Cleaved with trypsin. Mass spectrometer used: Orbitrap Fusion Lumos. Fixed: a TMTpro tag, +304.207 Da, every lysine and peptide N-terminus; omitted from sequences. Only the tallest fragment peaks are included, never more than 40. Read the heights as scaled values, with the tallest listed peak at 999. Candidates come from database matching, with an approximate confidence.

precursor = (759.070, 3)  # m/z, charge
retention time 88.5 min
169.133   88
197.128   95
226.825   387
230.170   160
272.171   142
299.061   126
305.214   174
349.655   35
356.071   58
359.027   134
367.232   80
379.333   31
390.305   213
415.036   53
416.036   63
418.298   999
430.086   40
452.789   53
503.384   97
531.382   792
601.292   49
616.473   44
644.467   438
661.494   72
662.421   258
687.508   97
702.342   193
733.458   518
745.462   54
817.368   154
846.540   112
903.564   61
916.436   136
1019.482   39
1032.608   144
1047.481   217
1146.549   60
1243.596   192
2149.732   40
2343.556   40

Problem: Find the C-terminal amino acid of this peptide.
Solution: Arginine, R.

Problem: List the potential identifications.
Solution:
1. LLMAIGEPVMVDTAQ(deam)EPR [95%]

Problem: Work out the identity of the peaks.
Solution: {"b1+": 418.298, "b2+": 531.382, "b4+": 733.458, "b3+": 662.421, "y9+": 1047.481, "a1+": 390.305, "y6+": 702.342, "y11+": 1243.596, "cleaved tag": 305.214, "y7+": 817.368, "b7+": 1032.608, "y2+": 272.171, "y8+": 916.436, "b5+": 846.540, "a2+": 503.384, "int PV": 197.128, "int PV-CO": 169.133, "b6+": 903.564, "y10+": 1146.549, "y5+": 601.292}

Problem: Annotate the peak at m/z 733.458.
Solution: m/z 733.458 corresponds to b4+, i.e. the first 4 residues (LLMA), charge 1+.

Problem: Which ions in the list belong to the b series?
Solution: b1, b2, b3, b4, b5, b6 and b7.

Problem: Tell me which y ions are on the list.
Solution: y2, y5, y6, y7, y8, y9, y10 and y11.